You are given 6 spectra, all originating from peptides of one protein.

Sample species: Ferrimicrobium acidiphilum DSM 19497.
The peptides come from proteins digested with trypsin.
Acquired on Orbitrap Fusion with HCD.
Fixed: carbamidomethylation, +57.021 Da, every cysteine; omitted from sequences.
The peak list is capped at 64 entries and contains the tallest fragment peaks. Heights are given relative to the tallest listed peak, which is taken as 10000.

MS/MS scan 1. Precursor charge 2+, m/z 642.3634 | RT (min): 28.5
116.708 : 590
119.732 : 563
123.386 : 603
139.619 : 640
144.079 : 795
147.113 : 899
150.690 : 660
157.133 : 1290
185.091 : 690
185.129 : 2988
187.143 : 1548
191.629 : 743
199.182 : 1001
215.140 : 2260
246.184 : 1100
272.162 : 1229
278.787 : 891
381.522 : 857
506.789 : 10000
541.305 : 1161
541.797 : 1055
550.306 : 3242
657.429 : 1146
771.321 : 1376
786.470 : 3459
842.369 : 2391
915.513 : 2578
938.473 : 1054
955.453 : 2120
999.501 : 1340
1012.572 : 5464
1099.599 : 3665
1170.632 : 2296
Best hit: IASPEEQALVVK
Estimated probability: 99%
Peak annotations: 506.789 y_9^2+, 1012.572 y_9, 1099.599 y_10, 786.470 y_7, 550.306 y_10^2+, 185.129 b_2, 915.513 y_8, 1170.632 y_11, 157.133 a_2, 272.162 b_3, 541.305 y_10-H2O^2+, 657.429 y_6, 246.184 y_2, 541.797 y_10-NH3^2+, 147.113 y_1, 185.091 int SP

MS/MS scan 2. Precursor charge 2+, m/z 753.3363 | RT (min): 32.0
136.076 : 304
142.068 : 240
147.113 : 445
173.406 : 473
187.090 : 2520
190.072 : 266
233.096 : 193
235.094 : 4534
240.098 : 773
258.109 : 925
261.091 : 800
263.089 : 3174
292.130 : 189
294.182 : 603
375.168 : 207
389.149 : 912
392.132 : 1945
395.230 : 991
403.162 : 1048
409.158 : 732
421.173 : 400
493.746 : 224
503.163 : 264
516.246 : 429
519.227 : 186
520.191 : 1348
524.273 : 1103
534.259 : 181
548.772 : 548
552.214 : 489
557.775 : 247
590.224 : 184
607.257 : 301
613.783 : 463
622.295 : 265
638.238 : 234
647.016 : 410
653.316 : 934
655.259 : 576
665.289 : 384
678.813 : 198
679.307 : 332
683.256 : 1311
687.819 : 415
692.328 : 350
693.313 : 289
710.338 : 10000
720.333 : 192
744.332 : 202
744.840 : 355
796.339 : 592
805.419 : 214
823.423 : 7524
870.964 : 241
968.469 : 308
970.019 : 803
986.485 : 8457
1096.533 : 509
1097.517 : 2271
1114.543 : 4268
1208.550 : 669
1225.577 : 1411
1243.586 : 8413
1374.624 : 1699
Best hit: MMEQYLGEETFK
Estimated probability: 99%
Peak annotations: 710.338 y_6, 986.485 y_8, 1243.586 y_10, 823.423 y_7, 235.094 a_2, 1114.543 y_9, 263.089 b_2, 1097.517 y_9-NH3, 392.132 b_3, 1374.624 y_11, 1225.577 y_10-H2O, 520.191 b_4, 683.256 b_5, 524.273 y_4, 403.162 int EQY-H2O, 395.230 y_3, 653.316 y_5, 258.109 int EQ, 389.149 int MEQ, 261.091 int ME, 240.098 int EQ-H2O, 294.182 y_2, 796.339 b_6, 655.259 a_5, 548.772 y_9-H2O^2+, 1096.533 y_9-H2O, 552.214 int MEQY, 613.783 y_10-NH3^2+, 147.113 y_1, 687.819 y_11^2+, 421.173 int EQY, 744.840 parent-H2O^2+ M+1, 692.328 y_6-H2O, 679.307 y_11-NH3^2+, 968.469 y_8-H2O, 136.076 immonium Y, 693.313 y_6-NH3, 622.295 y_10^2+, 503.163 b_4-NH3, 557.775 y_9^2+, 493.746 y_8^2+, 744.332 parent-H2O^2+, 678.813 y_11-H2O^2+, 233.096 int ME-CO, 292.130 int QY, 534.259 int EQYL

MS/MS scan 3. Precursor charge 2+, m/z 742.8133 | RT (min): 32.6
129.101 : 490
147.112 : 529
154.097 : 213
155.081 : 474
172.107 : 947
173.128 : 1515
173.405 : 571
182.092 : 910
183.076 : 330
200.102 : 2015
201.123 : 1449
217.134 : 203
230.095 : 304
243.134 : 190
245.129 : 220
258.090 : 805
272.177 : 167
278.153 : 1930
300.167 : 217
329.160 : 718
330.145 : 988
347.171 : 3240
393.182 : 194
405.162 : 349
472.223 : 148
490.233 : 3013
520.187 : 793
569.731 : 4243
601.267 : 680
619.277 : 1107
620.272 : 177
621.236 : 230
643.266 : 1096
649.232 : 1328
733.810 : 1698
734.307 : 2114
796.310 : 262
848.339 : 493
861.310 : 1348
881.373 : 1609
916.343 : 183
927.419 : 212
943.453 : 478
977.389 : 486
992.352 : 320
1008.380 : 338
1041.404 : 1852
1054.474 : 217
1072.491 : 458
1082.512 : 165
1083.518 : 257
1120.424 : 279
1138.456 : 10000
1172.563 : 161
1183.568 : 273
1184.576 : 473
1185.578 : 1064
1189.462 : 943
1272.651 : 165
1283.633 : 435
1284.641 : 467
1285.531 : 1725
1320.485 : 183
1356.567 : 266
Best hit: QAFPCFDEPDMK
Estimated probability: 99%
Peak annotations: 1138.456 y_9, 569.731 y_9^2+, 347.171 b_3, 490.233 y_4, 734.307 y_6, 200.102 b_2, 278.153 y_2, 1041.404 y_8, 1285.531 y_10, 733.810 parent-H2O^2+, 881.373 y_7, 649.232 int PCFDE, 619.277 y_5, 643.266 y_10^2+, 330.145 b_3-NH3, 172.107 a_2, 1189.462 b_10-H2O, 182.092 b_2-H2O, 258.090 int PC, 520.187 int PCFD, 329.160 b_3-H2O, 601.267 y_5-H2O, 147.112 y_1, 848.339 b_7-H2O, 129.101 y_1-H2O, 977.389 b_8-H2O, 405.162 int FPC, 183.076 b_2-NH3, 230.095 int PC-CO, 1120.424 y_9-H2O, 1356.567 y_11, 245.129 int FP, 217.134 int FP-CO, 393.182 y_3, 1320.485 b_11-H2O, 472.223 y_4-H2O

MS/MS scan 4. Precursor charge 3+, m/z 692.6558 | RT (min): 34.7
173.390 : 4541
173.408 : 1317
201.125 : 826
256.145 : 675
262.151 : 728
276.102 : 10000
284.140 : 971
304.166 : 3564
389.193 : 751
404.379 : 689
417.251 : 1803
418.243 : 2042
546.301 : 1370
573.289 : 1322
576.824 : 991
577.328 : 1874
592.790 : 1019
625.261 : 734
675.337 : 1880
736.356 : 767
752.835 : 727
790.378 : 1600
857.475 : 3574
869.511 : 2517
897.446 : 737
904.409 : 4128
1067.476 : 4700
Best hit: SDLSGLYSSVYNDEQGVSR
Estimated probability: 99%
Peak annotations: 1067.476 y_9, 904.409 y_8, 418.243 y_4, 675.337 y_6, 790.378 y_7, 546.301 y_5, 573.289 b_6, 736.356 b_7, 262.151 y_2

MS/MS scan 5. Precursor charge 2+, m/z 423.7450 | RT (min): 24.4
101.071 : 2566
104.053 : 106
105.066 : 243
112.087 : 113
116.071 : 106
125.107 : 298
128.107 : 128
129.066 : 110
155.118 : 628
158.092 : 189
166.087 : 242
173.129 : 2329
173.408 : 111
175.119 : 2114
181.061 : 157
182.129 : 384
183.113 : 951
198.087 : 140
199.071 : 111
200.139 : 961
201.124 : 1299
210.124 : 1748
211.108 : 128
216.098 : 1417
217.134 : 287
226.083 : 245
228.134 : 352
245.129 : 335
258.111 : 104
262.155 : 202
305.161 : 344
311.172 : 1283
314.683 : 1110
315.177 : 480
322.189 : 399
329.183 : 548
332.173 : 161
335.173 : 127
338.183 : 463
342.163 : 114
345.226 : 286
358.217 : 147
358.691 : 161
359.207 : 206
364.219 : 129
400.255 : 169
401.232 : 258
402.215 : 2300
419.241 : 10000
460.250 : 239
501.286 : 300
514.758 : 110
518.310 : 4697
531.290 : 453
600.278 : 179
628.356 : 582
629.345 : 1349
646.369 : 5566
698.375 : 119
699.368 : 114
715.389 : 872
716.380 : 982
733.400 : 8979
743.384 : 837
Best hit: LSQVPFR
Estimated probability: 99%
Peak annotations: 419.241 y_3, 733.400 y_6, 646.369 y_5, 518.310 y_4, 101.071 immonium Q, 173.129 a_2, 402.215 y_3-NH3, 175.119 y_1, 216.098 int SQ, 629.345 y_5-NH3, 201.124 b_2, 311.172 b_3-H2O, 716.380 y_6-NH3, 200.139 int QV-CO, 183.113 b_2-H2O, 715.389 y_6-H2O, 329.183 b_3, 315.177 y_5-NH3^2+, 322.189 y_2, 228.134 int QV, 305.161 y_2-NH3, 245.129 int PF, 501.286 y_4-NH3, 217.134 int PF-CO, 401.232 y_3-H2O, 158.092 y_1-NH3, 358.691 y_6-NH3^2+, 198.087 int SQ-H2O, 112.087 immonium R-NH3

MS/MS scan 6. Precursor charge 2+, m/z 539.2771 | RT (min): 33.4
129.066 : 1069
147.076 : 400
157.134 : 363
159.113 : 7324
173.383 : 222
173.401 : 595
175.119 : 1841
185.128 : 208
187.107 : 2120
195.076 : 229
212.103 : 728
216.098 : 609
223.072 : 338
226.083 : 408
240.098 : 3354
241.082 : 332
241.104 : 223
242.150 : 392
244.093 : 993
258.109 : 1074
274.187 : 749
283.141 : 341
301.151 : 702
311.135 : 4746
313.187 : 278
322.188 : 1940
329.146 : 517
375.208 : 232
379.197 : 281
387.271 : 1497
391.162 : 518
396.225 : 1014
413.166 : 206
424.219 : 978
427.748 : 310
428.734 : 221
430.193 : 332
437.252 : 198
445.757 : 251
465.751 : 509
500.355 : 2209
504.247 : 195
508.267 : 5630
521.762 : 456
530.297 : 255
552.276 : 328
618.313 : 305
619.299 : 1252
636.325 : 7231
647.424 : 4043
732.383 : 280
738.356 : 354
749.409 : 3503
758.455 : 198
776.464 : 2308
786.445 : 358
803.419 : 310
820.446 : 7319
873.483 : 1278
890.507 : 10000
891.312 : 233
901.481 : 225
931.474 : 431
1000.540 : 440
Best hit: EQALQWFR
Estimated probability: 99%
Peak annotations: 820.446 y_6, 636.325 y_4, 508.267 y_3, 311.135 b_3-H2O, 749.409 y_5, 240.098 b_2-H2O, 322.188 y_2, 175.119 y_1, 619.299 y_4-NH3, 258.109 b_2, 424.219 b_4-H2O, 301.151 a_3, 329.146 b_3, 931.474 y_7-NH3, 242.150 int LQ, 157.134 int AL-CO, 738.356 b_6-H2O, 241.082 b_2-NH3, 552.276 b_5-H2O, 803.419 y_6-NH3, 618.313 y_4-H2O, 732.383 y_5-NH3, 313.187 int QAL, 375.208 y_5^2+, 185.128 int AL

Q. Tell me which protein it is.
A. Aminopeptidase (pepN, A0A0D8FXE1).

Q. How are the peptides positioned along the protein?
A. SDLSGLYSSVYNDEQGVSR (104-122), QAFPCFDEPDMK (136-147), MMEQYLGEETFK (395-406), LSQVPFR (465-471), IASPEEQALVVK (603-614), EQALQWFR (661-668).

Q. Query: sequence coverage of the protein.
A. The peptides include 70 of the 847 residues of the protein (8%).